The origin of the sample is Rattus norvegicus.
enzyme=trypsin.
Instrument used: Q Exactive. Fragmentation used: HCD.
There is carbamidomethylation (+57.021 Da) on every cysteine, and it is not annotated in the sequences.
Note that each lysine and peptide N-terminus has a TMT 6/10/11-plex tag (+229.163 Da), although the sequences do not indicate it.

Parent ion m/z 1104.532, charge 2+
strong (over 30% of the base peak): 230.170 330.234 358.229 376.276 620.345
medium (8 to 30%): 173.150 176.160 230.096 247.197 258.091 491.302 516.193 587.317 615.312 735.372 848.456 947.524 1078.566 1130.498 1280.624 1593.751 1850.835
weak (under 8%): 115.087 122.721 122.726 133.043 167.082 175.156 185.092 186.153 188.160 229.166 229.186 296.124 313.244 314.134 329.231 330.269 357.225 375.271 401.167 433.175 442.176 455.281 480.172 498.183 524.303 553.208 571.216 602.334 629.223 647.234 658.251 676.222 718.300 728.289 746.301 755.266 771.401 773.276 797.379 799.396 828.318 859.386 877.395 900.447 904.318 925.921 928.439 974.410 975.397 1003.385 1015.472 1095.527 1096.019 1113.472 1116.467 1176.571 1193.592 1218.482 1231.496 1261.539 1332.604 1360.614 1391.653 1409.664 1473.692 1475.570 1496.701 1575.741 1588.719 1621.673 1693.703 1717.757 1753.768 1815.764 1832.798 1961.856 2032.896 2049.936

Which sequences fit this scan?
1) QPCPSESDMVIDEDK 99%

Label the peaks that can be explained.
{"376.28": "y(1)", "491.30": "y(2)", "620.35": "y(3)", "735.37": "y(4)", "848.46": "y(5)", "947.52": "y(6)", "1078.57": "y(7)", "1193.59": "y(8)", "1280.62": "y(9)", "1409.66": "y(10)", "1496.70": "y(11)", "1593.75": "y(12)", "797.38": "y(12)++", "1753.77": "y(13)", "877.40": "y(13)++", "1850.84": "y(14)", "925.92": "y(14)++", "358.23": "b(1)", "455.28": "b(2)", "615.31": "b(3)", "799.40": "b(5)", "928.44": "b(6)", "1015.47": "b(7)", "1130.50": "b(8)", "1261.54": "b(9)", "1360.61": "b(10)", "1473.69": "b(11)", "1588.72": "b(12)", "1717.76": "b(13)", "1832.80": "b(14)", "602.33": "y(3)-H2O", "1176.57": "y(8)-NH3", "1391.65": "y(10)-H2O", "1575.74": "y(12)-H2O", "1113.47": "b(8)-NH3", "1815.76": "b(14)-NH3", "330.23": "a(1)", "587.32": "a(3)", "771.40": "a(5)", "900.45": "a(6)", "1332.60": "a(10)", "1095.53": "parent-H2O++", "1096.02": "parent-NH3++", "167.08": "int PS-H2O", "185.09": "int PS", "230.10": "int PC-CO", "258.09": "int PC", "296.12": "int PSE-H2O", "314.13": "int PSE", "401.17": "int PSES", "433.18": "int SDMV", "442.18": "int PCPS", "516.19": "int PSESD", "571.22": "int PCPSE", "647.23": "int PSESDM", "658.25": "int PCPSES", "133.04": "imm. C(cam)", "230.17": "intact tag"}

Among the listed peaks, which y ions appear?
y1, y2, y3, y4, y5, y6, y7, y8, y9, y10, y11, y12, y13 and y14.

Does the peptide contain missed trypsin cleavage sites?
None.

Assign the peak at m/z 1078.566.
At m/z 1078.566 the ion is y(7), which denotes the last 7 residues (MVIDEDK), charge 1+.